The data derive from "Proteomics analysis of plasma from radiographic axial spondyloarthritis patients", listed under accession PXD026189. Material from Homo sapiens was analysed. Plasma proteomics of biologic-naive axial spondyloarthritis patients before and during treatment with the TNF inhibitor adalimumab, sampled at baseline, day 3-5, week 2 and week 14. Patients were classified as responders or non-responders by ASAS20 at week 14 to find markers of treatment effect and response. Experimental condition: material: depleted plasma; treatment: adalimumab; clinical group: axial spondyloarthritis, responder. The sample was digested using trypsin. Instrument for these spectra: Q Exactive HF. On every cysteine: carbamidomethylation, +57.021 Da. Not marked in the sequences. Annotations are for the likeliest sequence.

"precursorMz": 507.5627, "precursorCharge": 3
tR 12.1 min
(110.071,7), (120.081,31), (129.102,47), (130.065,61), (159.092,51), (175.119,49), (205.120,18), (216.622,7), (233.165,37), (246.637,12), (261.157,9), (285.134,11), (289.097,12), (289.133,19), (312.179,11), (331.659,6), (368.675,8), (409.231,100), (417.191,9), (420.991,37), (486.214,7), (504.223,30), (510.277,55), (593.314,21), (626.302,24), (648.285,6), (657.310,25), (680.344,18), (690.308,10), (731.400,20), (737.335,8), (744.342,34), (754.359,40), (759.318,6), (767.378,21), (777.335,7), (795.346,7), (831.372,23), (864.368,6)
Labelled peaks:
175.119 y(1)
312.179 y(2)
409.231 y(3)
205.120 y(3)(2+)
510.277 y(4)
657.310 y(5)
744.342 y(6)
831.372 y(7)
289.133 b(2)
417.191 b(3)
504.223 b(4)
690.308 b(5)
777.335 b(6)
864.368 b(7)
246.637 y(4)-18(2+)
593.314 y(5)-64
680.344 y(6)-64
767.378 y(7)-64
486.214 b(4)-18
759.318 b(6)-18
289.097 internal CQ
110.071 immonium H
159.092 immonium W
Candidate: KCQSWSSM(+15.99)TPHR (almost certain)
Chemical formula: C62H97N21O20S2 | Theoretical neutral mass: 1519.6660 Da | Bond coverage: 10 of 11 | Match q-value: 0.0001 | Species: Homo sapiens